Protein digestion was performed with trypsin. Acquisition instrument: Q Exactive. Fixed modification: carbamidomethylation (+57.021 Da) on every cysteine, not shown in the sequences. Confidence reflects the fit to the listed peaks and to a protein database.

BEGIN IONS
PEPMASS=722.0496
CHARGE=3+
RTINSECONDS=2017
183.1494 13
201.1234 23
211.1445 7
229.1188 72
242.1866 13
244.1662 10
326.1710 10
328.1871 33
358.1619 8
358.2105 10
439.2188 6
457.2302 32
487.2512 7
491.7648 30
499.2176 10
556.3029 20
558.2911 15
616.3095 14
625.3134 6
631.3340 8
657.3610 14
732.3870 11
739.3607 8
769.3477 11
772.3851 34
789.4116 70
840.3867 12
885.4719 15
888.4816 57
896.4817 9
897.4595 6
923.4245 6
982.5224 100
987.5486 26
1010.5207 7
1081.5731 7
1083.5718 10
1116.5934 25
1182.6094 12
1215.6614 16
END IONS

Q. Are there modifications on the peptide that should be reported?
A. Yes. Reportable: deamidation on N8.

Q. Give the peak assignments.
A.
  242.1866 b2
  244.1662 y2
  326.1710 internal-PLD
  328.1871 internal-LDV
  358.2105 y3
  487.2512 y4
  491.7648 y9^2
  499.2176 internal-PGAGTN(deam)
  558.2911 y5
  631.3340 b14-H2O^2
  657.3610 y6
  772.3851 y7
  885.4719 y8
  896.4817 b10
  982.5224 y9
  1010.5207 b11
  1081.5731 b12
  1083.5718 y10
  1182.6094 b13

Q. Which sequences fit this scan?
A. LKPGAGTN(deam)GVNATPLDVAENPK (probable, 85%)

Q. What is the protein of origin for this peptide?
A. Lipoprotein (C5615_14700, A0A2S8ITE7, Burkholderia cepacia), residues 153 to 174 (other genes whose proteins hold it: 8).